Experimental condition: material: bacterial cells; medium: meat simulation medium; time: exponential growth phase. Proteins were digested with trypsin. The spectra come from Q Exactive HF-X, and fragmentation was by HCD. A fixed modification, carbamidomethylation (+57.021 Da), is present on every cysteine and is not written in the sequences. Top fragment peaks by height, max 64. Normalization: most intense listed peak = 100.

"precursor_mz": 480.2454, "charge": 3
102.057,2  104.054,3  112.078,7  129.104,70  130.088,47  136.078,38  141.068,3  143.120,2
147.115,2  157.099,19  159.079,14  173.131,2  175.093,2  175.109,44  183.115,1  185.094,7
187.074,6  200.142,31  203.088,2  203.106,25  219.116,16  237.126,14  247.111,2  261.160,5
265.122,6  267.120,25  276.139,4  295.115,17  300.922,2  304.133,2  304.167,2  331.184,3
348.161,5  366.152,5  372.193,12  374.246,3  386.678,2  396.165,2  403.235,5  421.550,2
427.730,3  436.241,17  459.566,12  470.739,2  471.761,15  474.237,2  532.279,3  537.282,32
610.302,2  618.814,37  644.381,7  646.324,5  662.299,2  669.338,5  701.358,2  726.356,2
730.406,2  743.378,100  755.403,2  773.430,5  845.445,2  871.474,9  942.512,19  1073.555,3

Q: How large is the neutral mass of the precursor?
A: The expression (m/z − 1.00728) × 3 evaluates to 1437.714 Da.

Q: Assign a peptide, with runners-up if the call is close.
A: TTYMAKPNEVER
Estimated confidence: 99%

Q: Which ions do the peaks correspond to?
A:
Imm-E 102.057
Imm-M 104.054
Imm-Y 136.078
int(MA-28) 175.093
a2 175.109
b2-18 185.094
int(AK) 200.142
int(MA) 203.088
b2 203.106
int(TY-28) 237.126
int(TY-18) 247.111
int(TY) 265.122
int(YM-28) 267.120
int(YM) 295.115
y2 304.167
int(MAK) 331.184
b3-18 348.161
int(YMA) 366.152
y6(2+) 372.193
int(TYM) 396.165
y3 403.235
y7-17(2+) 427.730
y7(2+) 436.241
y8(2+) 471.761
precursor-18(3+) 474.237
y4 532.279
y9(2+) 537.282
y10-17(2+) 610.302
y10(2+) 618.814
y5 646.324
y11(2+) 669.338
y6-17 726.356
y6 743.378
y7 871.474
y8 942.512
y9 1073.555

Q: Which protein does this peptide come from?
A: Large ribosomal subunit protein uL13 (rplM, A0AAW9JRP5, Carnobacterium maltaromaticum), residues 3 to 14.

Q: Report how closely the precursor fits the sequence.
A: Calculation gives m/z 480.2380, hence an error of +15.4 ppm.